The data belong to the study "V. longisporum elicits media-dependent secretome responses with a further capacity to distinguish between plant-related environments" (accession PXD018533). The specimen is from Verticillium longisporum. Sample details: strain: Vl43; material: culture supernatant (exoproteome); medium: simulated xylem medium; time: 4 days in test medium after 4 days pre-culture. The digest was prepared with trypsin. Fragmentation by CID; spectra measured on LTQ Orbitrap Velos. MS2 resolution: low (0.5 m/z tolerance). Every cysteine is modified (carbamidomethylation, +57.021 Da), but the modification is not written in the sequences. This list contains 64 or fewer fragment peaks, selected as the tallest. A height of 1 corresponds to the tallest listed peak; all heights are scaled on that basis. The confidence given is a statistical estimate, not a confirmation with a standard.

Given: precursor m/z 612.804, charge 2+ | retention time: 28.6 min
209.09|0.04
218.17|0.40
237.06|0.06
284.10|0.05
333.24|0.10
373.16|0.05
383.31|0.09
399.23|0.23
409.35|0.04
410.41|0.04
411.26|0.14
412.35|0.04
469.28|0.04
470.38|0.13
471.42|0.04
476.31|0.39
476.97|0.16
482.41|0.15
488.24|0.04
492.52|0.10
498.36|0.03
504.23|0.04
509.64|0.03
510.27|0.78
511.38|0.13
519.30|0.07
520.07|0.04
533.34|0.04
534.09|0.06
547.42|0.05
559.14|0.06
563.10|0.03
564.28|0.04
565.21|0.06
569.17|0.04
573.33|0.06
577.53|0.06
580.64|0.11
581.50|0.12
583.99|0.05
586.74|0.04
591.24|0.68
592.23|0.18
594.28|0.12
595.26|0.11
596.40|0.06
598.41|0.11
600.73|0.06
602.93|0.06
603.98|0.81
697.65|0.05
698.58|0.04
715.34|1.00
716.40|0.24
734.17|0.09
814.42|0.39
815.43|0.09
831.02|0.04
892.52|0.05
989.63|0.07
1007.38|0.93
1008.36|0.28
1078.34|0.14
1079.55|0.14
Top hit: TGDHVVPWDAK, confident, 99%
Calculated mass: 1223.5935 Da; Bonds covered: 7 of 10; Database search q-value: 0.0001
Annotation: 218.17 = y2; 333.24 = y3; 519.30 = y4; 715.34 = y6; 814.42 = y7; 476.31 = y8^2+; 411.26 = b4; 510.27 = b5; 892.52 = b8; 1007.38 = b9; 1078.34 = b10; 598.41 = y5-H2O; 591.24 = b6-H2O; 383.31 = a4; 603.98 = p-H2O^2+; 412.35 = b4 isotope; 511.38 = b5 isotope; 592.23 = b6-H2O isotope; 716.40 = y6 isotope; 815.43 = y7 isotope; 1008.36 = b9 isotope